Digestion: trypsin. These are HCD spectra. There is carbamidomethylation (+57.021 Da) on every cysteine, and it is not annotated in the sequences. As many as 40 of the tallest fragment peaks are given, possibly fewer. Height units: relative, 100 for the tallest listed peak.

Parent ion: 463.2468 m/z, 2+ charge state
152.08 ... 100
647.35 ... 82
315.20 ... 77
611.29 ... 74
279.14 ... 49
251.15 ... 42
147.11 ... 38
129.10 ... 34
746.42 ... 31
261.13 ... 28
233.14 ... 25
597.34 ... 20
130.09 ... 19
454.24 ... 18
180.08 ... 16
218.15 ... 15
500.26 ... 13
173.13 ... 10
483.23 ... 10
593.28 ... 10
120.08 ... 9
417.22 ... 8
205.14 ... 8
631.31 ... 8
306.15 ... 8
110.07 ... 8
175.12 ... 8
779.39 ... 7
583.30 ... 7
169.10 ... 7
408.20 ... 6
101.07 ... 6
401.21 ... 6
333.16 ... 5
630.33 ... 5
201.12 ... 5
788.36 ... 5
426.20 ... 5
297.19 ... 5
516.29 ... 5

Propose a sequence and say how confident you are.
[Acetyl]-HVFGQPAK
ID confidence: 99%

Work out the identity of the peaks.
152.08 [a(1)] | 647.35 [y(6)] | 315.20 [y(3)] | 611.29 [b(5)] | 279.14 [b(2)] | 251.15 [a(2)] | 147.11 [y(1)] | 129.10 [y(1)-H2O] | 746.42 [y(7)] | 261.13 [b(2)-H2O] | 130.09 [y(1)-NH3] | 454.24 [parent-H2O²⁺] | 180.08 [b(1)] | 218.15 [y(2)] | 483.23 [b(4)] | 593.28 [b(5)-H2O] | 120.08 [imm(F)] | 306.15 [b(5)²⁺] | 110.07 [imm(H)] | 779.39 [b(7)] | 583.30 [a(5)] | 169.10 [internal PA] | 408.20 [b(3)-H2O] | 101.07 [imm(Q)] | 333.16 [internal FGQ] | 630.33 [y(6)-NH3] | 201.12 [y(2)-NH3] | 297.19 [y(3)-H2O]